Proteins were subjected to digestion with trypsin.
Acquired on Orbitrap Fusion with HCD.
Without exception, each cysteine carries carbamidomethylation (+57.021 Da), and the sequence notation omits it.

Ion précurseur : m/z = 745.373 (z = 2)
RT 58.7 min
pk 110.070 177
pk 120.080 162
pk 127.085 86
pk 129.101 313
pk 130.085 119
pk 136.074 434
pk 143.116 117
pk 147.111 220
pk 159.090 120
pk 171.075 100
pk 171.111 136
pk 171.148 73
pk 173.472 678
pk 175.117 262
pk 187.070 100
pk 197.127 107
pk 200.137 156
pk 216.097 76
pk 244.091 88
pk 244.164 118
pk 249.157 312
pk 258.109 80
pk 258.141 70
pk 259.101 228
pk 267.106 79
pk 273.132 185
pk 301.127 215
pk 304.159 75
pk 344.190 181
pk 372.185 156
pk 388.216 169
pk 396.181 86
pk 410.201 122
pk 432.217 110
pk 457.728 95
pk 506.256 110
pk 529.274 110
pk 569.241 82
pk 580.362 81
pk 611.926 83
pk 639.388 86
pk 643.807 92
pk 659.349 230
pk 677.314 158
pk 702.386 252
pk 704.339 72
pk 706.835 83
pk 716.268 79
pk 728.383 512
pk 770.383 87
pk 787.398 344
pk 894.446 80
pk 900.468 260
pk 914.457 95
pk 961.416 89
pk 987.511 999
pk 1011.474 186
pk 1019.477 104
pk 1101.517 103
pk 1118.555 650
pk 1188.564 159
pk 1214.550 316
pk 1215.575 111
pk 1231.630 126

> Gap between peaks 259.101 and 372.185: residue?
It works out to 113.084, which fits leucine or isoleucine (L/I) (residue mass 113.084).

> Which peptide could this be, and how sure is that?
GSNLMSIQNIQER
P(correct): 99%
Competing matches: none

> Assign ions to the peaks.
{"175.117": "y1", "304.159": "y2", "432.217": "y3", "659.349": "y5", "787.398": "y6", "987.511": "y8", "1118.555": "y9", "1231.630": "y10", "259.101": "b3", "372.185": "b4", "1101.517": "y9-NH3", "344.190": "a4"}

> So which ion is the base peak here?
The signal at m/z 987.511 is annotated y8: the last 8 residues (SIQNIQER), charge 1+.